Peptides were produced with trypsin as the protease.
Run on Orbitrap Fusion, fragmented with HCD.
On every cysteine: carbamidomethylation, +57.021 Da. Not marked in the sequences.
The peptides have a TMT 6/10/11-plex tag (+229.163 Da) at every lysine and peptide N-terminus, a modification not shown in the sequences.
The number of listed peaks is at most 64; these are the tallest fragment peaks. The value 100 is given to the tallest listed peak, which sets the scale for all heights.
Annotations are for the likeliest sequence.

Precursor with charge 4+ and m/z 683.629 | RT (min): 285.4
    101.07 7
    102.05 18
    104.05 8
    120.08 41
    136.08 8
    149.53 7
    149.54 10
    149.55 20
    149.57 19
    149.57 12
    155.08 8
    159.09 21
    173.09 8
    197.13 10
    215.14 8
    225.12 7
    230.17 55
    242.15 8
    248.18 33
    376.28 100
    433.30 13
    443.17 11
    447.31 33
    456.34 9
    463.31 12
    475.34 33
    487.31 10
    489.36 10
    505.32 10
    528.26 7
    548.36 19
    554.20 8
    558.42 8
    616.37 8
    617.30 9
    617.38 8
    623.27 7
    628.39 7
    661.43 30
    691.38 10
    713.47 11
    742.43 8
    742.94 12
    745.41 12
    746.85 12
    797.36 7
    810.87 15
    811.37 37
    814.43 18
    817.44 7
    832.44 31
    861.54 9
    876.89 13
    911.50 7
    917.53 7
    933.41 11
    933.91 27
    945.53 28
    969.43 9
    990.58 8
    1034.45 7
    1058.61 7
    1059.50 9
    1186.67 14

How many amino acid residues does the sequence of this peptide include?
Residue count: 19.

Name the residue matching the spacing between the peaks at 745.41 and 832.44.
For a gap of 87.03, the match is serine (S), with residue mass 87.03.

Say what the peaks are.
101.07 Q immonium
102.05 E immonium
159.09 W immonium
230.17 tag ion
376.28 y1
443.17 int. QPGC
456.34 b2
475.34 y2
616.37 b3
661.43 y3
745.41 b4
814.43 b5-H2O
832.44 b5
861.54 y5
917.53 a6
945.53 b6
990.58 y6
1058.61 b7
1186.67 b8

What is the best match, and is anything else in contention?
LLCESLLQPGCQLESLWVK
ID confidence: 99%

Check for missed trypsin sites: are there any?
Missed cleavages: none.

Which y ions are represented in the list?
y1, y2, y3, y5 and y6.